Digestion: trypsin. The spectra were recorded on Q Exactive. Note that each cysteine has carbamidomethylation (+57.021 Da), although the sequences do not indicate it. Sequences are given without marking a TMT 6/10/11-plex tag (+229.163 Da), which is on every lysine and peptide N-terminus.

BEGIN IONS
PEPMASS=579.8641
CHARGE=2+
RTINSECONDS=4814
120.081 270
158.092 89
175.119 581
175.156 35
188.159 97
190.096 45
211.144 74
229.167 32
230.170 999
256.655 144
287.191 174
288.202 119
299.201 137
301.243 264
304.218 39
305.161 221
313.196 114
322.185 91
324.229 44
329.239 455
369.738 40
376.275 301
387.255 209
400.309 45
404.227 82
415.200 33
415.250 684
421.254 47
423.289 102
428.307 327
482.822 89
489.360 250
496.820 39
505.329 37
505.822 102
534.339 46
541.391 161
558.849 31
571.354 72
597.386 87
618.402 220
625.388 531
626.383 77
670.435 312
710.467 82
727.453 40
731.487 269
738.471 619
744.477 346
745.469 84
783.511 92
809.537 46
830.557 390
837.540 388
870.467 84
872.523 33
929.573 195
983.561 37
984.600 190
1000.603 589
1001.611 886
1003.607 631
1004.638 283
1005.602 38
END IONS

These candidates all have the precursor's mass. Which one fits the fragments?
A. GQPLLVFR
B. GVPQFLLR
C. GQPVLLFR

Answer: A (GQPLLVFR). b and y ions with a match: 11 for A, 5 for B and 8 for C.

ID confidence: 0.99
Matched peaks: 230.170 cleaved tag, 415.250 b2, 738.471 b5, 175.119 y1, 625.388 b4, 837.540 b6, 744.477 y6, 120.081 immonium F, 305.161 y2-NH3, 387.255 a2, 984.600 b7, 287.191 b1, 322.185 y2, 158.092 y1-NH3, 404.227 y3-NH3, 571.354 precursor-NH3(2+), 421.254 y3, 534.339 y4, 324.229 internal PLL, 727.453 y6-NH3